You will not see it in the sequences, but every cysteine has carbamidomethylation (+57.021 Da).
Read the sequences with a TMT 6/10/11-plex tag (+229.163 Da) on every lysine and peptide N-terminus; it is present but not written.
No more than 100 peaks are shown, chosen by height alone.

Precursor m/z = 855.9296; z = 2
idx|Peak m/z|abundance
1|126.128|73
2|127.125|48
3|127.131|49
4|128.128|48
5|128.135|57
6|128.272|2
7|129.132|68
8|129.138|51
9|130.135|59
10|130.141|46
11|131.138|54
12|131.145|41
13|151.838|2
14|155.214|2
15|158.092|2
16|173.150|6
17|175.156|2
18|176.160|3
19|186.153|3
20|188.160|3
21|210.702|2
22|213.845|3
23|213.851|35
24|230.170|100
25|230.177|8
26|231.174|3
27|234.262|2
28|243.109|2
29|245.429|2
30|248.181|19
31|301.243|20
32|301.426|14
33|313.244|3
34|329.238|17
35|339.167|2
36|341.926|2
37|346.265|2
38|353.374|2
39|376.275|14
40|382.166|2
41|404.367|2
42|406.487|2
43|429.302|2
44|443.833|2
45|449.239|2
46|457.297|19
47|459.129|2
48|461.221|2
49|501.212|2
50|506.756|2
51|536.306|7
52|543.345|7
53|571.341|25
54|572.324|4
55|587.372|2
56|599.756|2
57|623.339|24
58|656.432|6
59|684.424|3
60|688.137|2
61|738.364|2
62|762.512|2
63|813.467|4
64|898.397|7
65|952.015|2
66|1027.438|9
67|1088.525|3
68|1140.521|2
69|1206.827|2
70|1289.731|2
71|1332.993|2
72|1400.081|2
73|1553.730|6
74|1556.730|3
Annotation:
  376.275 y1
  536.306 y2
  623.339 y3
  738.364 y4
  898.397 y5
  1027.438 y6
  1140.521 y7
  329.238 b1
  457.297 b2
  571.341 b3
  684.424 b4
  813.467 b5
  1088.525 b7
  301.243 a1
  429.302 a2
  543.345 a3
  656.432 a4
  230.170 cleaved tag
  126.128 tag reporter
  127.125 tag reporter
  127.131 tag reporter
  128.128 tag reporter
  128.135 tag reporter
  129.132 tag reporter
  129.138 tag reporter
  130.135 tag reporter
  130.141 tag reporter
  131.138 tag reporter
  131.145 tag reporter
  231.174 cleaved tag 13C
First choice: VQNIECDSCK
Assignment confidence: 0.99
PTMs: only the fixed ones
Elemental formula: C64[13C]8H121N17[15N]2O24S2
Calculated monoisotopic mass: 1709.8482 Da
Share of listed intensity explained: 84%
Bond coverage: 9 of 9
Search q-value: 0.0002
Observed mass: 1709.845 Da

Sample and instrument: The biological source of the sample is Mus musculus. Experimental condition: run type: fraction series; material: hippocampus; time: 12 months of age; extract: RIPA-insoluble fraction (8 M urea, 2% SDS); tmt mix: wild type and N40K transgenic; fraction: 35. Enzymatic digestion was performed using trypsin. Mass spectrometer Q Exactive HF, fragmentation HCD.